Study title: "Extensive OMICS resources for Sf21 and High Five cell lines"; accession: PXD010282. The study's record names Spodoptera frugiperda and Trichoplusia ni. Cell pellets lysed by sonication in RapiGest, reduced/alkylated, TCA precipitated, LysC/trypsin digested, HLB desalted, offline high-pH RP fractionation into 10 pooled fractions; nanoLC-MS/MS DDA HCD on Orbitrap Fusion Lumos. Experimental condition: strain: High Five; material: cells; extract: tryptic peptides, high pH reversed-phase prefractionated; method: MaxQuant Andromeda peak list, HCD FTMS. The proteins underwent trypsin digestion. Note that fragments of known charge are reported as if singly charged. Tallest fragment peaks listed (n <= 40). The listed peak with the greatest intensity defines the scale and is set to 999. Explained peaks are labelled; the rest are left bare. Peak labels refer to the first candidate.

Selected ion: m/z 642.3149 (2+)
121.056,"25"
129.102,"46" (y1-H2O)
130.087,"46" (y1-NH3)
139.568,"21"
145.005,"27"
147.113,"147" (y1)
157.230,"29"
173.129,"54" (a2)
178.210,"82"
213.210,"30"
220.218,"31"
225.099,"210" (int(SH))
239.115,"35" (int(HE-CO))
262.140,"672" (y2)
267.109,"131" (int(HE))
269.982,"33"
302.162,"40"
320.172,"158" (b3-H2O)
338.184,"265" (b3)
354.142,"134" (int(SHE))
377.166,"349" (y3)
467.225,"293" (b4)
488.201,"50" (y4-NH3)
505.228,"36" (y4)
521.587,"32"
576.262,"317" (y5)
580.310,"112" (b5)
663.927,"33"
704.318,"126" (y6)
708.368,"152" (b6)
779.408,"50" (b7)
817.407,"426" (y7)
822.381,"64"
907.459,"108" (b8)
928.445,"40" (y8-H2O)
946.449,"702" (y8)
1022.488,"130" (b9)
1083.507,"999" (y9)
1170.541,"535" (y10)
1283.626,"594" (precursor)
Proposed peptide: ISHELQAQN(deam)DK
ID confidence: 0.99
Modified residues: deamidation on N9
Molecular formula: C53H86N16O21
Monoisotopic mass: 1282.6153 Da
Backbone bonds with an ion: 10 of 10
Order not fixed by the main ion series: none